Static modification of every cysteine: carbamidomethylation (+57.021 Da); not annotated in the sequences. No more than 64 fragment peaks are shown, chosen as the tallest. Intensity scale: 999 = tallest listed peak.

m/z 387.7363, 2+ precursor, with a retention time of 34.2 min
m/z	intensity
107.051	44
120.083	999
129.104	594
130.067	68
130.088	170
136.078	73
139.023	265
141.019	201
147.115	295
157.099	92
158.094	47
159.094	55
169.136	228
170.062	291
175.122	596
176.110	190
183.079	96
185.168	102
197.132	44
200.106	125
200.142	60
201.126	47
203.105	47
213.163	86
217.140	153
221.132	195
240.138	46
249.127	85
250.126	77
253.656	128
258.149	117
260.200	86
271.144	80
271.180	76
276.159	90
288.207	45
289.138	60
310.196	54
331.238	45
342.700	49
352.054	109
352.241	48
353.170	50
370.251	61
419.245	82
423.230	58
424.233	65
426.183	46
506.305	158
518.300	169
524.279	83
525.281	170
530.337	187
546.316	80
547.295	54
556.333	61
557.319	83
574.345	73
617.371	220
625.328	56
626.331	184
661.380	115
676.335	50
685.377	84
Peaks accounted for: 147.12 (y1 +K); 260.20 (y2 +L); 331.24 (y3 +A); 530.34 (y5 +AQ); 661.38 (y6 +M); 129.10 (y1-H2O); 130.09 (y1-NH3); 217.14 (a2)
Candidate sequences:
* LMAQALK: 90%
Molecular formula: C34H63N9O9S
Bonds covered: 5 of 6
Residues the ladder does not order: A3-Q4

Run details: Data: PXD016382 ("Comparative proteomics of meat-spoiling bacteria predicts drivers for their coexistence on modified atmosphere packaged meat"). Recorded for this sample: material: bacterial cells; medium: meat simulation medium; time: exponential growth phase. enzyme=trypsin. Acquisition details: instrument Q Exactive HF-X, fragmentation HCD.